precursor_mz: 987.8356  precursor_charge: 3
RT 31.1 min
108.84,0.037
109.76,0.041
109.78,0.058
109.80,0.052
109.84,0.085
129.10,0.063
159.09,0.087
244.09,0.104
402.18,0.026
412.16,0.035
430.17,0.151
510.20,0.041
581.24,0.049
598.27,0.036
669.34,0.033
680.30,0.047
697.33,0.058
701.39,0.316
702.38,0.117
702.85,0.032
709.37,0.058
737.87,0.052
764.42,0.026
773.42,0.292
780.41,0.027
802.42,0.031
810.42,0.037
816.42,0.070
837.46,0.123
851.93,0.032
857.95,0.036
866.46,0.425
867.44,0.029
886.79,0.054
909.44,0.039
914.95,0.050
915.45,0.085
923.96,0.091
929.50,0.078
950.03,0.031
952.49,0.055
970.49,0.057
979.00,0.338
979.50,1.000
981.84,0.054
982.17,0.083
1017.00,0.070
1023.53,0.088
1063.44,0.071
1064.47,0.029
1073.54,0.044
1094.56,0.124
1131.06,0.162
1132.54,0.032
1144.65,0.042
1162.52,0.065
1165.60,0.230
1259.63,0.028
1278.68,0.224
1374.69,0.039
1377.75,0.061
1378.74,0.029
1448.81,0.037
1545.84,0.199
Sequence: STDGGRTWSDVKIAIDDSKIDPSLGATR
Assignment confidence: strong
Modified residues: none | Elemental formula: C125H205N37O46 | Calculated mass: 2960.4839 Da | Precursor mass error: +0.3 ppm | Share of listed intensity explained: 21% | Backbone bonds with an ion: 9 of 27 | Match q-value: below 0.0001 | Neutral mass: 2960.485 Da | Order not fixed by the main ion series: S1-D10, K12-A14, S18-K19, P22-R28
Peaks accounted for: 159.09 -> imm(W); 701.39 -> y7+; 737.87 -> b14++; 816.42 -> y8+; 851.93 -> b16++; 909.44 -> b17++; 929.50 -> y9+; 950.03 -> y18++; 981.84 -> parent-H2O+++; 982.17 -> parent-NH3+++; 1017.00 -> b19++; 1063.44 -> b10+; 1073.54 -> b20++; 1131.06 -> b21++; 1144.65 -> y11+; 1162.52 -> b11+; 1374.69 -> y13+
Probable co-eluting peptide: QDWPAVIAAADKYRENK, 2+, precursor 988.01. Ions: 244.09 -> b2+; 430.17 -> b3+; 598.27 -> b5+; 697.33 -> b6+; 810.42 -> b7+; 837.46 -> y6+; 952.49 -> b9+; 1023.53 -> b10+; 1094.56 -> y9+; 1165.60 -> y10+; 1278.68 -> y11+; 1377.75 -> y12+; 1545.84 -> y14+

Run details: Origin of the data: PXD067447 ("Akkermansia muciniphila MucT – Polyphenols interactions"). This one is from Akkermansia muciniphila ATCC BAA-835. Experimental condition: strain: MucT (ATCC BAA-835); material: cells; medium: basal medium; treatment: vehicle control; time: 12 h. Cleaved with trypsin. Peptides were fragmented with HCD and the spectra were recorded on Orbitrap Exploris 480.